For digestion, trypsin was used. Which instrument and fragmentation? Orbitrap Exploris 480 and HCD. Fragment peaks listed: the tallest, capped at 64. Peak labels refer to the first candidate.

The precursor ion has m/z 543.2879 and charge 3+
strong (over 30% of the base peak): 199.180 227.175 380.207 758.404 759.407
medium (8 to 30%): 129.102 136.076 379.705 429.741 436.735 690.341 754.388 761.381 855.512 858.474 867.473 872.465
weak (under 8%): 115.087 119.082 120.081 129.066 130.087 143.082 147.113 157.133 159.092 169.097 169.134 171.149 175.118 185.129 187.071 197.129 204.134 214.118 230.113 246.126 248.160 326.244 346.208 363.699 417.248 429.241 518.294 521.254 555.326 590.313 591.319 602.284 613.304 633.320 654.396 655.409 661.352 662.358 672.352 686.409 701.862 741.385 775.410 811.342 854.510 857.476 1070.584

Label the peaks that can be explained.
147.11 y(1), 346.21 y(4), 417.25 y(5), 518.29 y(6), 633.32 y(7), 690.34 y(8), 761.38 y(9), 1070.58 y(12), 187.07 b(2), 754.39 b(7), 867.47 b(8), 129.10 y(1)-H2O, 130.09 y(1)-NH3, 159.09 immonium W

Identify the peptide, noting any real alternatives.
AN(+0.98)GWKPVIAGDTAGAAK (98%)

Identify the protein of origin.
prephenate dehydratase (RL0139, Q1MN24, Rhizobium johnstonii), residues 120 to 136; the same sequence is also encoded elsewhere (other genes: 5).